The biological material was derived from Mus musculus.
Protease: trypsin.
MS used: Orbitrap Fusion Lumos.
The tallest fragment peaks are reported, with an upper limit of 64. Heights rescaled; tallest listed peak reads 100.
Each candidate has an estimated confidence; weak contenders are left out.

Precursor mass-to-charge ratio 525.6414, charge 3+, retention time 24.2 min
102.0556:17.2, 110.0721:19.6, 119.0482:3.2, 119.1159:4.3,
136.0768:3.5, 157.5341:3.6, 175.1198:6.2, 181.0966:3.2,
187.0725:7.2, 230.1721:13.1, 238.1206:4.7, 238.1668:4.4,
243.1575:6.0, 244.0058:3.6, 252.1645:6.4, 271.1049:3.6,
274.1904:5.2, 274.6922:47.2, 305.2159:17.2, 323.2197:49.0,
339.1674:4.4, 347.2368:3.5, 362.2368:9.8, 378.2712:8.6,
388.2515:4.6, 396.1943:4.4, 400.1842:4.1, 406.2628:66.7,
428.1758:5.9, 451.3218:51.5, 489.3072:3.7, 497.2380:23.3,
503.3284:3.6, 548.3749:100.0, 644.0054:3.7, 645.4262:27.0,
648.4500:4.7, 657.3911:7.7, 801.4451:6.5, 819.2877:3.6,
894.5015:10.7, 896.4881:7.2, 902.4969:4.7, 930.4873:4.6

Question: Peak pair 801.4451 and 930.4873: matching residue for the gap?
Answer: A difference of 129.0422 is observed; it matches glutamate (E), residue mass 129.0426.

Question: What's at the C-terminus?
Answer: Lysine (K).

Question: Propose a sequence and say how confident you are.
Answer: (+304.21)-TPPGSGEPPK(+304.21), 0.99

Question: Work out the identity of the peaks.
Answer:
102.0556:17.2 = Imm-E, 110.0721:19.6 = ?, 119.0482:3.2 = ?, 119.1159:4.3 = ?,
136.0768:3.5 = ?, 157.5341:3.6 = ?, 175.1198:6.2 = ?, 181.0966:3.2 = ?,
187.0725:7.2 = int GE, 230.1721:13.1 = ?, 238.1206:4.7 = ?, 238.1668:4.4 = ?,
243.1575:6.0 = ?, 244.0058:3.6 = ?, 252.1645:6.4 = ?, 271.1049:3.6 = ?,
274.1904:5.2 = ?, 274.6922:47.2 = y2(2+), 305.2159:17.2 = intact tag, 323.2197:49.0 = y3(2+),
339.1674:4.4 = int PPGS, 347.2368:3.5 = ?, 362.2368:9.8 = ?, 378.2712:8.6 = a1,
388.2515:4.6 = ?, 396.1943:4.4 = ?, 400.1842:4.1 = ?, 406.2628:66.7 = b1,
428.1758:5.9 = int PGSGE, 451.3218:51.5 = y1, 489.3072:3.7 = ?, 497.2380:23.3 = ?,
503.3284:3.6 = ?, 548.3749:100.0 = y2, 644.0054:3.7 = ?, 645.4262:27.0 = y3,
648.4500:4.7 = ?, 657.3911:7.7 = b4, 801.4451:6.5 = b6, 819.2877:3.6 = ?,
894.5015:10.7 = ?, 896.4881:7.2 = ?, 902.4969:4.7 = a7, 930.4873:4.6 = b7

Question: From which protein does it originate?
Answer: Microtubule-associated protein tau (Mapt, P10637), residues 473 to 482.